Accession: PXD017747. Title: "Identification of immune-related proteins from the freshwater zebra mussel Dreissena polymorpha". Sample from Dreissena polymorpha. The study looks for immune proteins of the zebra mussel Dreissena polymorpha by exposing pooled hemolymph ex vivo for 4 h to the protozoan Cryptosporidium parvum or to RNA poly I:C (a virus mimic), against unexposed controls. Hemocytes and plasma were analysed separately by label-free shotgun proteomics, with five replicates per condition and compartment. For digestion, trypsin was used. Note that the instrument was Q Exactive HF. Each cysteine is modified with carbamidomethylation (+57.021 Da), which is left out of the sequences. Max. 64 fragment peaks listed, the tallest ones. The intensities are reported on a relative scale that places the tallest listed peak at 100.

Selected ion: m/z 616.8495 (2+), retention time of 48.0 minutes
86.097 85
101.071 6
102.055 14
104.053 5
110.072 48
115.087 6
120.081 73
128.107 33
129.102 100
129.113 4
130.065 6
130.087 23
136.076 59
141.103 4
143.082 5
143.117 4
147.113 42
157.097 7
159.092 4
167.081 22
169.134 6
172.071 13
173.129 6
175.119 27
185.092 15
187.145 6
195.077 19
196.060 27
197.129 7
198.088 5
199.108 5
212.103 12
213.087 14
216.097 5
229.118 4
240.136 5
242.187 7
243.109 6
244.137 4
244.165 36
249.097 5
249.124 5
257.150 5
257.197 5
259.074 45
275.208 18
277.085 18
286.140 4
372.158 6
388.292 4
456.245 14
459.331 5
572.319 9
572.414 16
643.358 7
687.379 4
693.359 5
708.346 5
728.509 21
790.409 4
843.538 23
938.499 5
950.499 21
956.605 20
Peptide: EM[Oxidation]LDGVLAIKK, probability 99%
Chemical formula: C54H97N13O17S | Precursor error: -0.1 ppm | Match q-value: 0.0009 | Taxon: Dreissena polymorpha | Precursor neutral mass: 1231.684 Da
Fragment assignments: 129.102 y1-H2O; 86.097 immonium L/I; 259.074 b2-H2O; 147.113 y1; 843.538 y8; 130.087 y1-NH3; 728.509 y7; 956.605 y9; 277.085 b2; 275.208 y2; 572.414 y5; 213.087 b2-CH4SO; 102.055 a1; 372.158 b3-H2O; 459.331 y4; 104.053 immonium M; 257.197 y2-H2O; 388.292 y3; 286.140 internal LDG